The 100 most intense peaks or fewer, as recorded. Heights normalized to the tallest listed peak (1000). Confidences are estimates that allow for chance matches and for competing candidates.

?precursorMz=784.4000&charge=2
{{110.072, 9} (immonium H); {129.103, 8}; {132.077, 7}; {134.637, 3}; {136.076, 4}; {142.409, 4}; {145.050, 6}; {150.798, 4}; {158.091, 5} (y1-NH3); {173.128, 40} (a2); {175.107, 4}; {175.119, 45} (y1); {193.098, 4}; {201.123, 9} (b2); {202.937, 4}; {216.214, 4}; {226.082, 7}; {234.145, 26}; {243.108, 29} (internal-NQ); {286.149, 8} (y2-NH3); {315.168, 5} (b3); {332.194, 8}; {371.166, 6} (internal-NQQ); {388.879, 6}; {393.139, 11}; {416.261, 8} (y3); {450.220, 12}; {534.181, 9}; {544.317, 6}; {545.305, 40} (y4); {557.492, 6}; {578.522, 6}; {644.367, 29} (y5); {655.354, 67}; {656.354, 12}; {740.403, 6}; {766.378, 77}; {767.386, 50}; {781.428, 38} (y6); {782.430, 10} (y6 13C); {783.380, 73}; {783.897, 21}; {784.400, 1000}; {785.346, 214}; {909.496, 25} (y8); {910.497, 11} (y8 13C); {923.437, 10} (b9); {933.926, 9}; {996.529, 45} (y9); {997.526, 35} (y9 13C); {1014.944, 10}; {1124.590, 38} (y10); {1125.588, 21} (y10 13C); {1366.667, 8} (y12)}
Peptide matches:
#1 SINQQSGAHVELQR at M+1, fairly confident, 90%
Molecular formula: C64H107N23O23
Monoisotopic mass: 1565.7910 Da
Explained intensity: 22%
Cleavages seen: 10 of 13
Protein match: Far upstream element-binding protein 3 (FUBP3, Q96I24)
Organism: Homo sapiens
Precursor neutral mass: 1566.785 Da (M+1 peak)
Order taken from the database: S1-I2, G7-A8, L12-Q13

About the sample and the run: Biological source: Homo sapiens. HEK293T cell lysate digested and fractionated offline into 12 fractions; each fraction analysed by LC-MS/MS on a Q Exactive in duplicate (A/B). Peptides were generated by digestion with trypsin. Peptide fragmentation: HCD.